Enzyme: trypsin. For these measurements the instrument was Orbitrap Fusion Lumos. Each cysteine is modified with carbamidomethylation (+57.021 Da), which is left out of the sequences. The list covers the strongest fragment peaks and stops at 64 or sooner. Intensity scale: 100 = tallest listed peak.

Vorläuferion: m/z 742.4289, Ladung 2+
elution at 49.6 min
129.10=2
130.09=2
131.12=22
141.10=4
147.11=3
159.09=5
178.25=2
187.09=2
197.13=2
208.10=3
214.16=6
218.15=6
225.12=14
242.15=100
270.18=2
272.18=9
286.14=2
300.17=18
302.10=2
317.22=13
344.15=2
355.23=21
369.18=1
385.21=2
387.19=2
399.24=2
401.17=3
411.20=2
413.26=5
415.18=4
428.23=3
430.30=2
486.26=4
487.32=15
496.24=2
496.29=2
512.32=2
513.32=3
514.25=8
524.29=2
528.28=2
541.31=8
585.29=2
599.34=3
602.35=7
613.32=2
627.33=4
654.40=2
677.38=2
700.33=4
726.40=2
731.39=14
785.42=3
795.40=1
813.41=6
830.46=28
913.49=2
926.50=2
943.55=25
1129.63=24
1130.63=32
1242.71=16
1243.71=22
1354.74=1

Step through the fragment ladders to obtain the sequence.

The precursor appears at m/z 742.4289 with charge 2+; its neutral mass is 1482.843 Da.

y-ion series, C-terminus onward, starting at 19.018 (water plus a proton):
y1 147.11: +128.09 = K
y2 218.15: +71.04 = A
y3 317.22: +99.07 = V
y4 430.30: +113.08 = L/I
y5 487.32: +57.02 = G
y6 602.35: +115.03 = D
y7 731.39: +129.04 = E
y8 830.46: +99.07 = V
y9 943.55: +113.09 = L/I
y10 1129.63: +186.08 = W
y11 1242.71: +113.08 = L/I
From the last y ion to the intact peptide (MH+): 241.14 = a gap that may be L/I + Q (this step gives no order)

b ladder from the N-terminus, baseline proton = 1.007:
b2 242.15: +241.14 = a gap that may be L/I + Q (this step gives no order)
b3 355.23: +113.08 = L/I
b4 541.31: +186.08 = W
b5 654.40: +113.09 = L/I

That gives <241.14>LWLVEDGLVAK; these steps do not settle the rest. L = Leu or Ile.

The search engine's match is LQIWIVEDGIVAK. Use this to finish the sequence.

- LQ: calculated 241.143, observed 241.14
The peptide's calculated mass is 1482.845 Da.

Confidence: very high
Matched peaks:
129.10 y1-H2O+
130.09 y1-NH3+
147.11 y1+
159.09 W immonium
214.16 a2+
218.15 y2+
225.12 b2-NH3+
242.15 b2+
270.18 internal GIV
272.18 internal IW-CO
286.14 internal DGI
300.17 internal IW
302.10 internal EDG
317.22 y3+
344.15 internal VED
355.23 b3+
385.21 internal DGIV
399.24 internal WIV
401.17 internal VEDG
413.26 internal IWI
415.18 internal EDGI
428.23 internal QIW
430.30 y4+
487.32 y5+
512.32 internal IWIV
513.32 a4+
524.29 b4-NH3+
541.31 b4+
602.35 y6+
654.40 b5+
731.39 y7+
830.46 y8+
943.55 y9+
1129.63 y10+
1130.63 y10+ isotope
1242.71 y11+
1243.71 y11+ isotope